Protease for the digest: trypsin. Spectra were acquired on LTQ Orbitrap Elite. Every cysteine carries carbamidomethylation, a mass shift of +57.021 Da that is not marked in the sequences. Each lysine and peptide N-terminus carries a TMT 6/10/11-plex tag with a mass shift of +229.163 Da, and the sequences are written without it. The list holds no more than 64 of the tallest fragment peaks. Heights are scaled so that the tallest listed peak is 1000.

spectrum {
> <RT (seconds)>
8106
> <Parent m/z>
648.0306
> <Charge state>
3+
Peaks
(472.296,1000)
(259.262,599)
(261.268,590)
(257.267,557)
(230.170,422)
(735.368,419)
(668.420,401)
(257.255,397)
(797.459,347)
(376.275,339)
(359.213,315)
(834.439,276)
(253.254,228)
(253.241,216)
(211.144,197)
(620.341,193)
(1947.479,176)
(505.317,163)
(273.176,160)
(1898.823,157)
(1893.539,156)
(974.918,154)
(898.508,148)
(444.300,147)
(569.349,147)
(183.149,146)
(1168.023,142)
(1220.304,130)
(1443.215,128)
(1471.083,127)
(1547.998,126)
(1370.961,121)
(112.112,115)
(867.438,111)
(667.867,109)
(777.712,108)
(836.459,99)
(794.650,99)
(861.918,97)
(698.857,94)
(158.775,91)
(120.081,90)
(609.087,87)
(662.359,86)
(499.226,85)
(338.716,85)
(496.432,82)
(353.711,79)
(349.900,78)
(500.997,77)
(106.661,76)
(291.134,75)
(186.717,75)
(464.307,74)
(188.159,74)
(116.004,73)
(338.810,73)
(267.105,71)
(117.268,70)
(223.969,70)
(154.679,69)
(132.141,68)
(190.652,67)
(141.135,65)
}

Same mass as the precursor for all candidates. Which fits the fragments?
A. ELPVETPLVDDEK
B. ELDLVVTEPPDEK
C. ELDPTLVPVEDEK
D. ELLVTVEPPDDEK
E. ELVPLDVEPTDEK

Answer: A, ELPVETPLVDDEK. Looking at matched b and y ions, we get 11 for A, 5 for B, 6 for C, 6 for D and 6 for E.

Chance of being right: 99%
Marked peaks: 230.17 is tag ion, 359.21 is b1, 376.28 is y1, 444.30 is a2, 472.30 is b2, 505.32 is y2, 569.35 is b3, 620.34 is y3, 668.42 is b4, 735.37 is y4, 797.46 is b5, 834.44 is y5, 898.51 is b6